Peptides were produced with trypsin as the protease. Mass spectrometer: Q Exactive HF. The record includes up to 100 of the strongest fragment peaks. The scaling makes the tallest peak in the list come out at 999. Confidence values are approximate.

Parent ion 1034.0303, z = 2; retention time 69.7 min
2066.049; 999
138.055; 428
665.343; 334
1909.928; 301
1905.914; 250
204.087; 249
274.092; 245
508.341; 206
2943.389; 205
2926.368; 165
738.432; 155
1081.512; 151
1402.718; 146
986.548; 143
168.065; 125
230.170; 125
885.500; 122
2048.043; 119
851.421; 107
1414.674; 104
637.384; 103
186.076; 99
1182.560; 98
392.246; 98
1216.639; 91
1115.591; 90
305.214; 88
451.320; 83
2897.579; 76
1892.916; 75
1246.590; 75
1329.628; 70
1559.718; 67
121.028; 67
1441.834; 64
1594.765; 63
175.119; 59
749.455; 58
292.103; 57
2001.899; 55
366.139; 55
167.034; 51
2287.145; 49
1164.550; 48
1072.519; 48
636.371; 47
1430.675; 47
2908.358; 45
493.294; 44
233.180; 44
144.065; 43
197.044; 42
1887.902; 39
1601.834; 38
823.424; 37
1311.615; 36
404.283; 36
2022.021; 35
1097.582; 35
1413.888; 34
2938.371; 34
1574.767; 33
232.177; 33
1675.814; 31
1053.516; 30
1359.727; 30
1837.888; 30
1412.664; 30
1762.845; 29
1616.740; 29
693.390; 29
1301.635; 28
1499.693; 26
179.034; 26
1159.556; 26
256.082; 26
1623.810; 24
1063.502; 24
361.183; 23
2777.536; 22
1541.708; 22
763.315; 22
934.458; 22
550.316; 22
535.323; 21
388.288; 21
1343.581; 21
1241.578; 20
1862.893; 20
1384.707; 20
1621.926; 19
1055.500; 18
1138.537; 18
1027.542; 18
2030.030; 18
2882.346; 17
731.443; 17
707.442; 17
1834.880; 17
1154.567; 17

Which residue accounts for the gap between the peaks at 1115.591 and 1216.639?
Between the peaks lies a gap of 101.048, matching threonine (T), for which the residue mass is 101.048.

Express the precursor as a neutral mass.
2066.046 Da. Working: subtract the proton mass 1.00728 from the m/z, then multiply by 2.

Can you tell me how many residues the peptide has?
It has 13 residues.

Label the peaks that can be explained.
451.320 y1 +K(+304.21), 508.341 y2 +G, 637.384 y3 +E, 738.432 y4 +T, 885.500 y5 +F, 986.548 y6 +T, 1115.591 y7 +E, 1216.639 y8 +T, 1402.718 y9 +W, 1574.767 y11 +GD, 1675.814 y12 +T, 392.246 b1 +(+304.21)-S, 493.294 b2 +T, 550.316 b3 +G, 665.343 b4 +D, 851.421 b5 +W, 1081.512 b7 +TE, 1182.560 b8 +T, 1329.628 b9 +F, 1430.675 b10 +T, 1559.718 b11 +E, 1616.740 b12 +G, 1097.582 y7-H2O, 1384.707 y9-H2O, 934.458 b6-H2O, 1063.502 b7-H2O, 1164.550 b8-H2O, 1311.615 b9-H2O, 1412.664 b10-H2O, 1541.708 b11-H2O, 823.424 a5, 1053.516 a7, 1154.567 a8, 1301.635 a9, 305.214 whole tag

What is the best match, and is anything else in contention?
(+304.21)-STGDWTETFTEGK(+304.21) [near certain]

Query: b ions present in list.
b1, b2, b3, b4, b5, b7, b8, b9, b10, b11 and b12.